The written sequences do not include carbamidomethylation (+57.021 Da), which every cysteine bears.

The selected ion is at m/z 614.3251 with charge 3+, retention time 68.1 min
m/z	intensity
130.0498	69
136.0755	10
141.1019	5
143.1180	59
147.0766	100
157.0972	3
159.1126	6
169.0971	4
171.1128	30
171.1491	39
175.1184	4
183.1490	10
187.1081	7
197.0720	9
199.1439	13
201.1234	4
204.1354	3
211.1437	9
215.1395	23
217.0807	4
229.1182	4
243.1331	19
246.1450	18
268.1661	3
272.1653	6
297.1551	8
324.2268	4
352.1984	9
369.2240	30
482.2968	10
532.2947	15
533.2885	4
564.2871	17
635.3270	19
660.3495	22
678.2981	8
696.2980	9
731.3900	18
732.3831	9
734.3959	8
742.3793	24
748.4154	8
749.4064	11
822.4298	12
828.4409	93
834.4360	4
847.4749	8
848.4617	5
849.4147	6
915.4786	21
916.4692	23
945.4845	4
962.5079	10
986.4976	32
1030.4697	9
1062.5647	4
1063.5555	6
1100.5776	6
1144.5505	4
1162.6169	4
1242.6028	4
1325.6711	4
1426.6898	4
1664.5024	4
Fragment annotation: 136.0755 [Imm-Y], 175.1184 [y1], 215.1395 [a2], 243.1331 [b2], 297.1551 [PAQ internal], 324.2268 [PLL internal], 352.1984 [y3-NH3], 369.2240 [y3], 482.2968 [PLLAS internal], 532.2947 [y4], 660.3495 [y5], 731.3900 [y6], 734.3959 [y14²⁺], 742.3793 [b7], 828.4409 [y7], 915.4786 [y8], 986.4976 [y9]
Proposed sequence: LEMASPLLASPAQYPPR
Certainty: 0.99
Modifications: none; Explained intensity: 36%; Cleavages seen: 11 of 16; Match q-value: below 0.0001; From protein: Vacuolar protein sorting-associated protein 9a (SMACR_00836, A0A8S9A3A3); Location: 183-199; Protein's organism: Sordaria macrospora; Order not fixed by the main ion series: L1-E2, A4-L7

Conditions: Source species: Sordaria macrospora. Sample conditions: strain: R19027 (wild type); genotype: wild type; genome: PRJNA391581; material: mycelium; time: 7 days; medium: BMM liquid medium; method: trypsin digestion, pH 8. enzyme=trypsin.